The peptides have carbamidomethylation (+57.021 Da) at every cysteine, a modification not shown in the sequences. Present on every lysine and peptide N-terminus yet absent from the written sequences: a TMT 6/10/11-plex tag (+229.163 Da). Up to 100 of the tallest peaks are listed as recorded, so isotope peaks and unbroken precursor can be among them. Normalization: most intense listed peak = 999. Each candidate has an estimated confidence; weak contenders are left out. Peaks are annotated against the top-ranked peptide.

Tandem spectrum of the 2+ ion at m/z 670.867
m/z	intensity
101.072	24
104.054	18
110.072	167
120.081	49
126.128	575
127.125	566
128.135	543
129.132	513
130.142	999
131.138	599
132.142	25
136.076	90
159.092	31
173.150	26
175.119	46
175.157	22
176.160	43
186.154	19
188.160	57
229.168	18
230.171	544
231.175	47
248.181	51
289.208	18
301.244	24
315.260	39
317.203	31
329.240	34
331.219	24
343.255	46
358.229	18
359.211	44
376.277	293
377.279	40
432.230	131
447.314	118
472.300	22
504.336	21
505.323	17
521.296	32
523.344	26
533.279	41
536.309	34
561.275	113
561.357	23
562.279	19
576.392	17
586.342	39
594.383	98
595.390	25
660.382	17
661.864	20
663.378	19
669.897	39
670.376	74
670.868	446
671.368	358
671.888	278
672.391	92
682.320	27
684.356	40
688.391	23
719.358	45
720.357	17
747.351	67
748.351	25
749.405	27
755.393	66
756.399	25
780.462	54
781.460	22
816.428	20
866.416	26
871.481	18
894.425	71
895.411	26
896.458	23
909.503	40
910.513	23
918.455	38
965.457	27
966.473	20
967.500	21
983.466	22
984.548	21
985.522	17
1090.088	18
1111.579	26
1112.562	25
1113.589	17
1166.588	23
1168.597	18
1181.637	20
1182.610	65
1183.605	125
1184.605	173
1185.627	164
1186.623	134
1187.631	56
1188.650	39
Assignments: y1 (376.28) | y2 (447.31) | y3 (594.38) | y4 (780.46) | y5 (909.50) | b1 (317.20) | b2 (432.23) | b3 (561.28) | b4 (747.35) | b5 (894.43) | b6 (965.46) | a1 (289.21) | a3 (533.28) | a4 (719.36) | parent-H2O(2+) (661.86) | parent(2+) (670.87) | immonium F (120.08) | immonium W (159.09) | tag ion (230.17) | tag reporter (126.13) | tag reporter (127.13) | tag reporter (128.14) | tag reporter (129.13) | tag reporter (130.14) | tag reporter (131.14) | tag reporter 13C (132.14) | tag ion 13C (231.18) | y1 13C (377.28) | b3 13C (562.28) | y3 13C (595.39) | parent(2+) 13C (671.37) | a4 13C (720.36) | b4 13C (748.35) | y4 13C (781.46) | y5 13C (910.51)
Possible identities:
1. SDEWFAK, 99%
Mods: only the fixed ones | Calculated monoisotopic mass: 1339.7178 Da | Intensity explained: 69% | Bond coverage: 6 of 6 | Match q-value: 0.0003 | Protein: Glyoxalase domain-containing protein 4 (GLOD4, Q9HC38) | Species: Homo sapiens | Order not shown by the fragments: none

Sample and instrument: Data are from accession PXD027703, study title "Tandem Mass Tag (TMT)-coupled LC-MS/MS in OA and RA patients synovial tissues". Origin (species): Homo sapiens. Recorded for this sample: run type: fraction series; material: synovial tissue; mixed groups: rheumatoid arthritis pools and osteoarthritis pools; extract: high pH reversed-phase peptide fraction. The proteins had been digested by trypsin. Data were collected with HCD fragmentation on Q Exactive.